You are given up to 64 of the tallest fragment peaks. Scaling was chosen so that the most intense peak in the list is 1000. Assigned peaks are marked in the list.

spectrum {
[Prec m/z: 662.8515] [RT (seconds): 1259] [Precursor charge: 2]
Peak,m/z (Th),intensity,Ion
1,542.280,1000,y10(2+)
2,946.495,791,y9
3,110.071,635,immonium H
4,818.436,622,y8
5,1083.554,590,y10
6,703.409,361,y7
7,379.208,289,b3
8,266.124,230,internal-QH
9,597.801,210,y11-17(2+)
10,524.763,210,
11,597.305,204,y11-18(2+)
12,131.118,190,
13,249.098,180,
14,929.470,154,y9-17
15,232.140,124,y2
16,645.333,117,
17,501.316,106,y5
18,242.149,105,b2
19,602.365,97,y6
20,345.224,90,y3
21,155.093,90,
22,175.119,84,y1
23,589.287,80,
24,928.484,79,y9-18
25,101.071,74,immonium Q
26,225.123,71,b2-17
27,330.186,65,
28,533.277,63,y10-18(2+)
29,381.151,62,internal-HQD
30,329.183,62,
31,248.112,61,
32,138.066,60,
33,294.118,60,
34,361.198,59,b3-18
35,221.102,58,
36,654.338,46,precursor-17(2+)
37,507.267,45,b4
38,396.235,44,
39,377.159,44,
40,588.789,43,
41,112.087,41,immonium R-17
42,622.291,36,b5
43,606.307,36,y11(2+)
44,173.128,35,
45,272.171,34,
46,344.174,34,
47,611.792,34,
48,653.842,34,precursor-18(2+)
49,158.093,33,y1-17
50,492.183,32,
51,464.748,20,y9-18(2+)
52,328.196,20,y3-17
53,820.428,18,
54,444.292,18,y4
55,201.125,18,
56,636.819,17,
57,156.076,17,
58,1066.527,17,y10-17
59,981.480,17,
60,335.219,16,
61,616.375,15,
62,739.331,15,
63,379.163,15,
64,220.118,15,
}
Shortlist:
1) IQHQDTTGVIGR: firm
Monoisotopic mass: 1323.6895 Da
Matched intensity: 79%
Bond coverage: 11 of 11
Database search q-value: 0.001
Peptide ends: one end was not made by the enzyme

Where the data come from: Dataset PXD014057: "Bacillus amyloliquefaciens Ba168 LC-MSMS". Derived from Bacillus amyloliquefaciens. Experimental condition: strain: Ba168 (CGMCC 6462); material: culture supernatant proteins; medium: inorganic nitrogen medium (glucose, ammonium sulfate); time: 72 h; extract: ammonium sulfate precipitate, tryptic digest. The protease used was trypsin. Instrument for these spectra: Q Exactive.